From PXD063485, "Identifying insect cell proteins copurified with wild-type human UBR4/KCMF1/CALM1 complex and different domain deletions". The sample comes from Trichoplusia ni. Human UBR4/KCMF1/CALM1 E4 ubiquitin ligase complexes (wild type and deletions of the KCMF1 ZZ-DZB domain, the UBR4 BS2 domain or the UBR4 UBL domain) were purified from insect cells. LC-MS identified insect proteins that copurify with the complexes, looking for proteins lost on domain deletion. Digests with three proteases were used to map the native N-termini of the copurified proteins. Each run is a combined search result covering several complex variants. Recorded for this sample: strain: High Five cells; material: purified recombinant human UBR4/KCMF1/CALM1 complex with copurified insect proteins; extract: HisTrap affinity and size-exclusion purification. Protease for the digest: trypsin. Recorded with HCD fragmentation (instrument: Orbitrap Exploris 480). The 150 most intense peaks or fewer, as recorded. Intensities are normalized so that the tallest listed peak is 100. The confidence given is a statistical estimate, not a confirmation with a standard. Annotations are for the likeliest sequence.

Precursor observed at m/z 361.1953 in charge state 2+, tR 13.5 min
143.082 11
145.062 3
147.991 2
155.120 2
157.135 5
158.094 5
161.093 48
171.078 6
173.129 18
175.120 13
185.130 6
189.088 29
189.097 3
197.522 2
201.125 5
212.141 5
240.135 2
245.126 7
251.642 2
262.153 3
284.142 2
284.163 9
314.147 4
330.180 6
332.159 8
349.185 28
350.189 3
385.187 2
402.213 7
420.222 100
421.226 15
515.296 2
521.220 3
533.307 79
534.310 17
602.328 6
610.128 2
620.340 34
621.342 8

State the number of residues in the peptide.
A total of 7 residues.

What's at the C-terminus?
R, that is, arginine.

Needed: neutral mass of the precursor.
720.376 Da = 2 × (m/z − 1.00728).

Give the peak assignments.
175.120 = y1 +R, 262.153 = y2 +S, 349.185 = y3 +S, 420.222 = y4 +A, 533.307 = y5 +L, 620.340 = y6 +S, 189.088 = b2 +TS, 158.094 = y1-NH3, 245.126 = y2-NH3, 332.159 = y3-NH3, 402.213 = y4-H2O, 515.296 = y5-H2O, 602.328 = y6-H2O, 171.078 = b2-H2O, 284.163 = b3-H2O, 161.093 = a2, 157.135 = internal LA-CO, 173.129 = internal SL-CO, 185.130 = internal LA, 201.125 = internal SL, 350.189 = y3 13C, 421.226 = y4 13C, 534.310 = y5 13C, 621.342 = y6 13C

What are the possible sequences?
TSLASSR
Confidence: 99%
Other possibilities: none found

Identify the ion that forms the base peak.
The identity of the m/z 420.222 peak is y4: the last 4 residues (ASSR), charge 1+.

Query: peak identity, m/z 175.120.
Peak at m/z 175.120, assigned y1: the last residue (R), charge 1+.